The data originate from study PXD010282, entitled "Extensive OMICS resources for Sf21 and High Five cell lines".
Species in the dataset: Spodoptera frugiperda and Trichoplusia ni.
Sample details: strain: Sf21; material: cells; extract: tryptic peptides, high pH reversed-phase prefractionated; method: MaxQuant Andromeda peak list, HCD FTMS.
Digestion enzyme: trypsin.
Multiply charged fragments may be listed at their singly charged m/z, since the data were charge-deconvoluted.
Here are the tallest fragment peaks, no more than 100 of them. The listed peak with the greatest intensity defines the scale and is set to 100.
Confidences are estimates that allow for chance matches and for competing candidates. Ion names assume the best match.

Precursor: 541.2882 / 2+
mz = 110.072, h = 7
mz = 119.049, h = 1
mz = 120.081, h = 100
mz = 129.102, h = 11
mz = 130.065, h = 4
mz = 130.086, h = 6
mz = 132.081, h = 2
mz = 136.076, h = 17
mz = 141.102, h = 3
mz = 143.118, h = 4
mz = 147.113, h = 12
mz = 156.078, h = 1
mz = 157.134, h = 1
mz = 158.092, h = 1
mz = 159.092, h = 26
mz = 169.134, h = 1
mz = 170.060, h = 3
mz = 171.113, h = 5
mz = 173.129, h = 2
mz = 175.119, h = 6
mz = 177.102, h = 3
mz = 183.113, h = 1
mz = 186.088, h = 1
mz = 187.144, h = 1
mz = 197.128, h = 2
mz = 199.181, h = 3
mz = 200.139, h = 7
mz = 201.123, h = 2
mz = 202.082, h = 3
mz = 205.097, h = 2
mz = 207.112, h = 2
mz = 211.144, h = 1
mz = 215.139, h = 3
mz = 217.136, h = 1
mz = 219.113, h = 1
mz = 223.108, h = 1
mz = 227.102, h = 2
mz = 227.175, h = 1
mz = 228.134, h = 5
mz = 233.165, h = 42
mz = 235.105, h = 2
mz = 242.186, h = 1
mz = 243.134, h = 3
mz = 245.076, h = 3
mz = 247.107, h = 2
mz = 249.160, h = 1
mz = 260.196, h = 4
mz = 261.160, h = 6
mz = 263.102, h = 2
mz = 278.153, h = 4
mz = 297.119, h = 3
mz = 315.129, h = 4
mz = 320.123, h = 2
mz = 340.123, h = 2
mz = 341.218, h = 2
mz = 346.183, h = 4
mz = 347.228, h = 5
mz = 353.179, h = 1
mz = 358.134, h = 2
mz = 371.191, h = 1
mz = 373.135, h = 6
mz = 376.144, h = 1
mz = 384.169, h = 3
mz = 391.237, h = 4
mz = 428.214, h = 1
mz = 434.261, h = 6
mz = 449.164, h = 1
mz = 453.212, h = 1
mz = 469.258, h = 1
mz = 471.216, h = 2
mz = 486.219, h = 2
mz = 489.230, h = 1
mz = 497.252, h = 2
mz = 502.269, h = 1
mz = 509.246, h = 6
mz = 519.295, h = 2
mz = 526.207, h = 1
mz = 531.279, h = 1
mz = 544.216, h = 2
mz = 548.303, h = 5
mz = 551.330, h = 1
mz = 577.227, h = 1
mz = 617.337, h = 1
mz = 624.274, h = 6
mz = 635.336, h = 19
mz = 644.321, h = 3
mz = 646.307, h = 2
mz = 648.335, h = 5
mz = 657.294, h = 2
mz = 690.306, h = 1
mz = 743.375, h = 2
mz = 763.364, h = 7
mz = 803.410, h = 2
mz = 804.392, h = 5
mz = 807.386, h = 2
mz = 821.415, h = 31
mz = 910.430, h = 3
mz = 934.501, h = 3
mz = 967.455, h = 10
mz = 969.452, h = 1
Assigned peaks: 147.113 y1+ | 260.196 y2+ | 347.228 y3+ | 434.261 y4+ | 548.303 y5+ | 635.336 y6+ | 821.415 y7+ | 934.501 y8+ | 261.160 b2+ | 129.102 y1-H2O+ | 130.086 y1-NH3+ | 242.186 y2-H2O+ | 531.279 y5-NH3+ | 803.410 y7-H2O+ | 804.392 y7-NH3+ | 233.165 a2+ | 173.129 int(SL-CO) | 183.113 int(SL-H2O) | 201.123 int(SL) | 202.082 int(SN) | 376.144 int(SNSS) | 120.081 imm. F | 159.092 imm. W
Possible peptides:
  FLWSNSSLK, probability 0.99
Chemical formula: C51H76N12O14; Theoretical neutral mass: 1080.5604 Da; Mass error: +1.3 ppm; Explained intensity: 57%; Backbone bonds with an ion: 8 of 8; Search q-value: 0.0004; Measured neutral mass: 1080.562 Da; Order taken from the database: none